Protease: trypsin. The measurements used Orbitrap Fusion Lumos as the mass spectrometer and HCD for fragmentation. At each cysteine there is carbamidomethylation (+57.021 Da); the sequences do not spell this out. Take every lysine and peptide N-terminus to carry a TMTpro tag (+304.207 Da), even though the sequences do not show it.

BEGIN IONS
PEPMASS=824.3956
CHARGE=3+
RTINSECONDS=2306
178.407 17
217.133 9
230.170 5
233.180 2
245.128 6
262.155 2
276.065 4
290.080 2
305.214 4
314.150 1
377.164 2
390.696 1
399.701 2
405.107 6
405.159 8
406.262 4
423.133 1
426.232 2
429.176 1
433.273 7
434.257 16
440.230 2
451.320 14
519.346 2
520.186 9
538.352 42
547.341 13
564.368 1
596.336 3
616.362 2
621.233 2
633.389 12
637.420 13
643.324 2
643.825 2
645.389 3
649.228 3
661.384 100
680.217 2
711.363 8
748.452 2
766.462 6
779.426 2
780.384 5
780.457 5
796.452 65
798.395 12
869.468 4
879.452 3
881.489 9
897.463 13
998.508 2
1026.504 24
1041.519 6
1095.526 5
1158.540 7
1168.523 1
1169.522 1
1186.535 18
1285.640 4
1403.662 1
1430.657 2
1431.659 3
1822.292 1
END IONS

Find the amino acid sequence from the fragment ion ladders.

Precursor neutral mass is 2470.165 Da (m/z 824.3956, charge state 3+).

y ions read from the C-terminal end; the starting point is water plus a proton (19.018):
y1 451.320: +432.302 = K(+304.21)
y2 538.352: +87.032 = S
y3 637.420: +99.068 = V
y4 766.462: +129.042 = E
y5 881.489: +115.027 = D
y6 1041.519: +160.030 = C(+57.02)
y8 1285.640: +244.121 = tentatively F + P, or L/I + M, order unknown
Final y -> MH+: 1185.53 = an unassigned stretch

Take a proton (1.007) as the start and read the b series from the N-terminus:
b1 433.273: +432.266 = Q with the terminal +304.21
b2 596.336: +163.063 = Y
b3 711.363: +115.027 = D
b4 798.395: +87.032 = S
b5 897.463: +99.068 = V
b6 1026.504: +129.041 = E
b7 1186.535: +160.031 = C(+57.02)
b9 1430.657: +244.122 = tentatively F + P, or L/I + M, order unknown

Putting the steps together: QYDSVEC(244.122 Da)CDEVSK. This is not a full sequence.

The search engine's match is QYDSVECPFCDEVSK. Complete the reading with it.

PF accounts for the 244.122 gap (calc. 244.121).
Total: 2470.164 Da calculated, 2470.165 Da from the precursor.

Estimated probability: 0.99
Annotated peaks: y2 at 538.352; b6 at 1026.504; b7 at 1186.535; y1 at 451.320; y3 at 637.420; b5 at 897.463; b4 at 798.395; y5 at 881.489; internal-PFCD at 520.186; b3 at 711.363; internal-CPF at 405.159; b1 at 433.273; a7 at 1158.540; internal-CDE at 405.107; y6 at 1041.519; y4 at 766.462; b4-H2O at 780.384; cleaved tag at 305.214; y8 at 1285.640; a5 at 869.468; b2 at 596.336; internal-PFCDE at 649.228; b5-H2O at 879.452; a6 at 998.508; y8++ isotope at 643.825; y8++ at 643.324; b9 at 1430.657; y4-H2O at 748.452; b7-H2O isotope at 1169.522; b7-H2O at 1168.523; internal-FCD at 423.133